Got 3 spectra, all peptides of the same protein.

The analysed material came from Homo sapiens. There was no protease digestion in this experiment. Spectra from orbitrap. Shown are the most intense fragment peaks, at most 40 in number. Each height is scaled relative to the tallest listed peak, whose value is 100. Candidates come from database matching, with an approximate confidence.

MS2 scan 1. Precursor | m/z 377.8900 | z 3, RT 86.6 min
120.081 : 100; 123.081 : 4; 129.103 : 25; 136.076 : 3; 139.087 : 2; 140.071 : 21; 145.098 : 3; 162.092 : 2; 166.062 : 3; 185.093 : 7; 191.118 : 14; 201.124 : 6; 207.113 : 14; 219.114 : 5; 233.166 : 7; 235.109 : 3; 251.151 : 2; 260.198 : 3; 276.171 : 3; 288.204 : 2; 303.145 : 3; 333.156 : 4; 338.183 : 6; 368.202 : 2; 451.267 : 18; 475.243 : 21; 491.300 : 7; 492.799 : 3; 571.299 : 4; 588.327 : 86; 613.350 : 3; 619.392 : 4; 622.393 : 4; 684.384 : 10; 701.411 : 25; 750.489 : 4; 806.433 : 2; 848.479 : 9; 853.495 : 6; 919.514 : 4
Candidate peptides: {"FSFKKSFKL": "99%"}
Peak annotations:
120.081: immonium F
207.113: a2
491.300: internal-SFKK
750.489: y6
622.393: y5
492.799: y8(2+)
260.198: y2
235.109: b2

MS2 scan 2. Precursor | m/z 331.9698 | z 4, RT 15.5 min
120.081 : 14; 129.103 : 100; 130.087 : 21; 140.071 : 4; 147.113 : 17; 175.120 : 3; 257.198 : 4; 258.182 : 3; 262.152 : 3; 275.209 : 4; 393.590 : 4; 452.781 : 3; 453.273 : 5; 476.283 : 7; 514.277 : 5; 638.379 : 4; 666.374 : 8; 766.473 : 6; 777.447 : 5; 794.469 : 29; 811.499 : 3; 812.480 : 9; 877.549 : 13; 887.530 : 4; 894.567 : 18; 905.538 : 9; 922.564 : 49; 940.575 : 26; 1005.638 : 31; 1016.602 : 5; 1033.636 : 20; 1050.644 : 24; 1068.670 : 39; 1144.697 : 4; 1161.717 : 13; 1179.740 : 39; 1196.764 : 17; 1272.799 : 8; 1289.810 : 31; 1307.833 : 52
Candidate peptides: {"KKKKRFSFKK": "98%"}
Peak annotations:
129.103: b2(2+)
922.564: y7-18
1068.670: y8
1179.740: y9-17
794.469: y6-18
940.575: y7
130.087: y1-17
1033.636: b8-17
147.113: y1
1196.764: y9
120.081: immonium F
812.480: y6
275.209: y2
257.198: b2
393.590: b9(3+)
258.182: y2-17

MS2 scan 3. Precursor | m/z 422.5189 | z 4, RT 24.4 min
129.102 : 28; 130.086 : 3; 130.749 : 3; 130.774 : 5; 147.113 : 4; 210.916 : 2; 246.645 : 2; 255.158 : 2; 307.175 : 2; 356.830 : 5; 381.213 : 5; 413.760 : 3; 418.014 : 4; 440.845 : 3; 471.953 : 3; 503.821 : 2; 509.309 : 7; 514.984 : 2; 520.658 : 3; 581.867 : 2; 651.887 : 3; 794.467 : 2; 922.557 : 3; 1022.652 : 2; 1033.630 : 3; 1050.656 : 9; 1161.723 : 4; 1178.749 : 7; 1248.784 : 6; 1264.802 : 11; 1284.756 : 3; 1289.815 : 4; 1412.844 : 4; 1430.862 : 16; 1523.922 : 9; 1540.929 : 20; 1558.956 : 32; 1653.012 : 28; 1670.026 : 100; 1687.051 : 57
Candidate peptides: {"KKKKRFSFKKSFK": "99%"}
Peak annotations:
1687.051: precursor
1558.956: y12
129.102: b2(2+)
1430.862: y11
1523.922: b12-17
1050.656: b8
1178.749: b9
509.309: y4
381.213: y3
418.014: precursor-18(4+)
1289.815: b10-17
1161.723: b9-17
1412.844: y11-18
147.113: y1
1284.756: y10-18
130.086: y1-17
651.887: y10(2+)
1033.630: b8-17
246.645: y4-17(2+)
255.158: y4(2+)

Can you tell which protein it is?
Myristoylated alanine-rich C-kinase substrate (MARCKS, P29966).

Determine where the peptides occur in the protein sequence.
KKKKRFSFKK (153-162), KKKKRFSFKKSFK (153-165), FSFKKSFKL (158-166).

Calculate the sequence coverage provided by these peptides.
They cover 4% of the protein, 14 of its 332 residues.